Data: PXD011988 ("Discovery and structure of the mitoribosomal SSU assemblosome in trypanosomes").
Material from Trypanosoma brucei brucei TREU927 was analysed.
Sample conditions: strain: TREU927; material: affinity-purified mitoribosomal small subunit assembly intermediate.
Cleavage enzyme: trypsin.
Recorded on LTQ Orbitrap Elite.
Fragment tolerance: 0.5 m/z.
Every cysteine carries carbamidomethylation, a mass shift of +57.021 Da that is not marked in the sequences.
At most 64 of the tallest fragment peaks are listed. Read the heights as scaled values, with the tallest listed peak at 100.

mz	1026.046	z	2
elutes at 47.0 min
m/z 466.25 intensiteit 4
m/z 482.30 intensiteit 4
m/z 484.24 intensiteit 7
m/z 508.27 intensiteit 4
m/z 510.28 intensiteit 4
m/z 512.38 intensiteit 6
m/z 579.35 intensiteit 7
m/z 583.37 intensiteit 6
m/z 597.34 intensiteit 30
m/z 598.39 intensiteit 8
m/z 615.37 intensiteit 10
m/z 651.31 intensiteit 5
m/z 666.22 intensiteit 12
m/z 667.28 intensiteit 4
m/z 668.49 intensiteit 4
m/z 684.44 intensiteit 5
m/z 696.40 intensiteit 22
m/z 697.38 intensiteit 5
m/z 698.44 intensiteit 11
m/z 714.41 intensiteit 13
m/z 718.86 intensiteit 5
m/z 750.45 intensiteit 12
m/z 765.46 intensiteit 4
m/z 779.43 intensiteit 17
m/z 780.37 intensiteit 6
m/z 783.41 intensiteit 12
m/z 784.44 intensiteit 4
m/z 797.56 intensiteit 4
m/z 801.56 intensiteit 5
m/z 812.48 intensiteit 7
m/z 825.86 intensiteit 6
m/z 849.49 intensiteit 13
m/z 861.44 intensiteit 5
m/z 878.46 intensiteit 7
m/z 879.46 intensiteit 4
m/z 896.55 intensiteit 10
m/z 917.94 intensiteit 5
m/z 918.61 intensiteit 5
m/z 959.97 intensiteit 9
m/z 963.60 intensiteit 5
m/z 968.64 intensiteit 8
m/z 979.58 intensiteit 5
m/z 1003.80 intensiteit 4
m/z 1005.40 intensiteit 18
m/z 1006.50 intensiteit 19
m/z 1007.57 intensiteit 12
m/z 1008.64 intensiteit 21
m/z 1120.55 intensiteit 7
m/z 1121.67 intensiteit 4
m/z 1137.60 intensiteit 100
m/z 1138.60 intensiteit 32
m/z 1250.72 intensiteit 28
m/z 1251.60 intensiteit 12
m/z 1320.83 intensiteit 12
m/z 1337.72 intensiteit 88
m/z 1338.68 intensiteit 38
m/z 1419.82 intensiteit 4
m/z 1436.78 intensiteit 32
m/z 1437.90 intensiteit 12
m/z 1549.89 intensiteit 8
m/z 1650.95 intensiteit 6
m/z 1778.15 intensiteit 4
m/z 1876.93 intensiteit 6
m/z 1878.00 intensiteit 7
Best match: DTLATLVSLNPNNTSHVVR - very high, 99%
Mods: none | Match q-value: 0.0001 | Protein match: Pentacotripeptide-repeat region of PRORP domain-containing protein (Tb03.26J7.930, Q580I7) | Position in protein: 280-298 | Measured neutral mass: 2050.077 Da | Order not shown by the fragments: P11-N12, T14-S15, H16-V18
Annotated peaks: 484.24 b5-H2O+ | 510.28 y4+ | 512.38 y9++ | 579.35 y5-H2O+ | 597.34 y5+ or b6-H2O+ | 615.37 b6+ | 696.40 b7-H2O+ | 698.44 y6+ | 714.41 b7+ | 718.86 y13++ | 783.41 b8-H2O+ | 801.56 b8+ | 812.48 y7+ | 861.44 y16++ | 896.55 b9-H2O+ | 917.94 y17++ | 968.64 y18++ | 1006.50 y9-NH3+ | 1007.57 y9-NH3+ isotope | 1120.55 y10-NH3+ | 1121.67 y10-NH3+ isotope | 1137.60 y10+ | 1138.60 y10+ isotope | 1250.72 y11+ | 1251.60 y11+ isotope | 1337.72 y12+ | 1338.68 y12+ isotope | 1419.82 y13-NH3+ | 1436.78 y13+ | 1437.90 y13+ isotope | 1549.89 y14+ | 1650.95 y15+ | 1876.93 b18+ | 1878.00 b18+ isotope